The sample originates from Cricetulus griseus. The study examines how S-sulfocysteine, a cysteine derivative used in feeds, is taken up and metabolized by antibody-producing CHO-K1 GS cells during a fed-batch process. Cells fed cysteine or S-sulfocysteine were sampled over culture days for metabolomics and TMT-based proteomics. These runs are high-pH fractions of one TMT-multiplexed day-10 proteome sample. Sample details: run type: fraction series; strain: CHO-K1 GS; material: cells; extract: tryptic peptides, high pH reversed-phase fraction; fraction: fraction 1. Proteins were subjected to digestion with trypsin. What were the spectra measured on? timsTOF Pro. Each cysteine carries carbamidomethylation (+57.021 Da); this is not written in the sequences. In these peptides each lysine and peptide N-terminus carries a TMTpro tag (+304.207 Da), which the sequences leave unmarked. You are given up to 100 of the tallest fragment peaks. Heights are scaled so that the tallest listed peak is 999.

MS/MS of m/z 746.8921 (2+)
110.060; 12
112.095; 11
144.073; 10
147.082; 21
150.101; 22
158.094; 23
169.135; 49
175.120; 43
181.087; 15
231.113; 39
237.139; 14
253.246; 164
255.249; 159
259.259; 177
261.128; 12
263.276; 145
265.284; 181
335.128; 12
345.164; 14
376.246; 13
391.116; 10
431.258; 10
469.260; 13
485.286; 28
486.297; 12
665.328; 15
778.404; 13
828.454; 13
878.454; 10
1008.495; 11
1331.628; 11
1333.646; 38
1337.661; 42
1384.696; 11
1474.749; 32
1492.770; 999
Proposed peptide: AECLTEPVNR - more likely than not, 80%
Assignments: {"158.094": "y1-17", "175.120": "y1", "376.246": "b1", "485.286": "y4", "665.328": "b3", "778.404": "b4", "828.454": "y7", "1008.495": "b6", "1492.770": "prec"}